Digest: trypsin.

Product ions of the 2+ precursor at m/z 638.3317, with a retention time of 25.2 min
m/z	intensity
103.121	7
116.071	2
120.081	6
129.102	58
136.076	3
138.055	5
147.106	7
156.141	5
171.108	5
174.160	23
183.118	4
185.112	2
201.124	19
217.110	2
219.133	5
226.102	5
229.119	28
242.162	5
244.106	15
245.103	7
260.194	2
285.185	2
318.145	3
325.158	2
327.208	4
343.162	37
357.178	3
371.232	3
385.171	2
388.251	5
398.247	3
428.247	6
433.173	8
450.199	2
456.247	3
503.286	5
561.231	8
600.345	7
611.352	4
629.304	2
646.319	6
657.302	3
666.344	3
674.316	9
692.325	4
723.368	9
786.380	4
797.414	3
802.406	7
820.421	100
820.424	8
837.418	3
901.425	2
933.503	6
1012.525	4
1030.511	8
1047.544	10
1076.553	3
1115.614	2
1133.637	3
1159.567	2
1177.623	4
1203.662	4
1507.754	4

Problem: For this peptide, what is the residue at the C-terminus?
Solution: Lysine, K.

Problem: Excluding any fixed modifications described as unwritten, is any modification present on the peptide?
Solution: None to report.

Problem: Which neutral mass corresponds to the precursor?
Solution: Result 1274.649 Da; calc: (m/z − 1.00728) × 2.

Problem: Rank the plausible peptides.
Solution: VENLPGYDQLK
Posterior probability: 0.99

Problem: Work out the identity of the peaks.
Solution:
129.102 y1-H2O
136.076 imm. Y
201.124 a2
229.119 b2
260.194 y2
318.145 internal-PGY
325.158 y5-NH3++
343.162 b3
357.178 internal-ENL
371.232 y3-NH3
388.251 y3
433.173 internal-PGYD
456.247 b4
503.286 y4
561.231 internal-PGYDQ
666.344 y5
674.316 internal-PGYDQL
723.368 y6
802.406 y7-H2O
820.421 y7
933.503 y8
1030.511 y9-NH3
1047.544 y9
1159.567 y10-NH3

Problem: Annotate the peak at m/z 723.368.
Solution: m/z 723.368 is y6: the last 6 residues (GYDQLK), charge 1+.

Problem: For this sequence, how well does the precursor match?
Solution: By calculation the m/z is 638.3326, which means an error of -1.4 ppm.

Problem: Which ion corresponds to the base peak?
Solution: m/z 820.421 is assigned as y7, that is, the last 7 residues (PGYDQLK), charge 1+.